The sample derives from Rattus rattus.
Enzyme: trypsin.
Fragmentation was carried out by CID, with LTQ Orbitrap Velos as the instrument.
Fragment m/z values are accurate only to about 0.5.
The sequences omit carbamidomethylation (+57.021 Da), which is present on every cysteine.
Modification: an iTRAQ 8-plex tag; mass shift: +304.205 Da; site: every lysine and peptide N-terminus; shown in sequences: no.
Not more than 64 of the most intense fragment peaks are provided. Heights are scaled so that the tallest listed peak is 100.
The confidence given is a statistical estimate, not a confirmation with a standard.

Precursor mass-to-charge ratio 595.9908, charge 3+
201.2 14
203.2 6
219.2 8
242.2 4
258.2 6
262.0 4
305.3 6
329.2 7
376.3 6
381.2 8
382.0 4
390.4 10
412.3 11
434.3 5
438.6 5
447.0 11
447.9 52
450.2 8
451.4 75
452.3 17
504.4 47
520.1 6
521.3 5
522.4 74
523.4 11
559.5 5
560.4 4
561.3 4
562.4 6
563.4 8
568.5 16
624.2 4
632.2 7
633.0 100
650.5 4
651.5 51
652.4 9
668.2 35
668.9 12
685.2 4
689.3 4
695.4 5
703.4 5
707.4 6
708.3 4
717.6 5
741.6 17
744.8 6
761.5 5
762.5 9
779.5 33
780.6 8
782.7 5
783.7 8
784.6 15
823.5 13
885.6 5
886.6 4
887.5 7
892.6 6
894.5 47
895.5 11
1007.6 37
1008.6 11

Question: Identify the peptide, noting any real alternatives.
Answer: M(ox)ENQALQEAK
How sure: 0.99

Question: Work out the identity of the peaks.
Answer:
451.4: y1
522.4: y2
651.5: y3
779.5: y4
390.4: y4^2+
892.6: y5
447.0: y5^2+
668.2: y9^2+
695.4: b3
823.5: b4
412.3: b4^2+
894.5: b5
447.9: b5^2+
1007.6: b6
568.5: b7^2+
633.0: b8^2+
434.3: y1-NH3
761.5: y4-H2O
762.5: y4-NH3
504.4: b6^2+ or y2-H2O
523.4: y2 M+1
652.4: y3 M+1
780.6: y4 M+1
895.5: b5 M+1
1008.6: b6 M+1

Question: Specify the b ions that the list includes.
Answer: b3, b4, b5, b6, b7 and b8.

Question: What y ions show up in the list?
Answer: y1, y2, y3, y4, y5 and y9.

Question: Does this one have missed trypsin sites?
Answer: No.